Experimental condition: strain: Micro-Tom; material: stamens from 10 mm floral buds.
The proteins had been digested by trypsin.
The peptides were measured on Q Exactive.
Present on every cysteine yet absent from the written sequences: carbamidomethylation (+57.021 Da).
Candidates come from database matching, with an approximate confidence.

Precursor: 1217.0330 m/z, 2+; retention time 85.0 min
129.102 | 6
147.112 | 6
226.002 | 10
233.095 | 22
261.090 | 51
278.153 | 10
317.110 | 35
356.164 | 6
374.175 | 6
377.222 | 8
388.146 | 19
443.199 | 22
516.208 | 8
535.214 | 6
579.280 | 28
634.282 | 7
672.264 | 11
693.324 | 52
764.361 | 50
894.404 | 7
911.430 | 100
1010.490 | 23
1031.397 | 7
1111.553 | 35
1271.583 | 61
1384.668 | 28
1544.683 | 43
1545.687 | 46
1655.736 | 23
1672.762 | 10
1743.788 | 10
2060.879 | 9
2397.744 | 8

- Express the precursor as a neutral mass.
  The expression (m/z − 1.00728) × 2 evaluates to 2432.051 Da.

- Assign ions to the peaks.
  - 147.112: y1
- 278.153: y2
- 377.222: y3
- 579.280: y5
- 693.324: y6
- 764.361: y7
- 911.430: y8
- 1010.490: y9
- 1111.553: y10
- 1271.583: y11
- 1384.668: y12
- 1544.683: y13
- 1672.762: y14
- 1743.788: y15
- 261.090: b2
- 374.175: b3
- 129.102: y1-H2O
- 894.404: y8-NH3
- 1655.736: y14-NH3
- 356.164: b3-H2O
- 443.199: b4-H2O
- 672.264: b6-H2O
- 1031.397: b9-H2O
- 233.095: a2
- 317.110: int. SND
- 388.146: int. SNDA
- 1545.687: y13 iso1

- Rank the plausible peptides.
  1. EMISNDAQCLCTVFANSDVMK [confident, 99%]

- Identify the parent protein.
  Bifunctional inhibitor/plant lipid transfer protein/seed storage helical domain-containing protein (LOC101258842, A0A3Q7FU02), residues 78 to 98.

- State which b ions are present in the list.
  b2 and b3.

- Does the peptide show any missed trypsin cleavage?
  No, none.